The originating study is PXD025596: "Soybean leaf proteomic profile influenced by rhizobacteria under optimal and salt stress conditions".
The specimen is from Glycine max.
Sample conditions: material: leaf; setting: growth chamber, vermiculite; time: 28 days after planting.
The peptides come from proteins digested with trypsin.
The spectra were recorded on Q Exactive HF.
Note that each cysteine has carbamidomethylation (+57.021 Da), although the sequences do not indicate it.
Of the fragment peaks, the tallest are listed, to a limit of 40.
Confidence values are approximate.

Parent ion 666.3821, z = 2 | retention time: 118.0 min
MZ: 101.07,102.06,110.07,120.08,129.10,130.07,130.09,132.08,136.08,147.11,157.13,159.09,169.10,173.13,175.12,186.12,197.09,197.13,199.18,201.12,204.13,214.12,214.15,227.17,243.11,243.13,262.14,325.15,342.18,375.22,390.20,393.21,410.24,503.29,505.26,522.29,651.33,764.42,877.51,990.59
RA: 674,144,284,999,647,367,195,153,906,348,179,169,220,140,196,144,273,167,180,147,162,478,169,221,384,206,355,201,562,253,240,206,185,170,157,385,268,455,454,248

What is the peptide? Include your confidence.
VNQLIIEFLDK (99%)

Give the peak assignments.
| m/z | ion |
|---|---|
| 101.07 | immonium Q |
| 102.06 | immonium E |
| 120.08 | immonium F |
| 129.10 | y1-H2O+ |
| 130.09 | y1-NH3+ |
| 147.11 | y1+ |
| 186.12 | a2+ |
| 197.09 | b2-NH3+ |
| 199.18 | internal-LI-CO |
| 214.12 | b2+ |
| 227.17 | internal-LI |
| 243.11 | internal-NQ |
| 243.13 | internal-IE |
| 262.14 | y2+ |
| 325.15 | b3-NH3+ |
| 342.18 | b3+ |
| 375.22 | y3+ |
| 390.20 | internal-IEF |
| 503.29 | internal-IIEF |
| 505.26 | y4-NH3+ |
| 522.29 | y4+ |
| 651.33 | y5+ |
| 764.42 | y6+ |
| 877.51 | y7+ |
| 990.59 | y8+ |

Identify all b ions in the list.
b2 and b3.

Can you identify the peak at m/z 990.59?
The signal at m/z 990.59 is annotated y8+: the last 8 residues (LIIEFLDK), charge 1+.

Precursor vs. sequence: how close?
With a calculated m/z of 666.3821, the error comes to 0.0 ppm.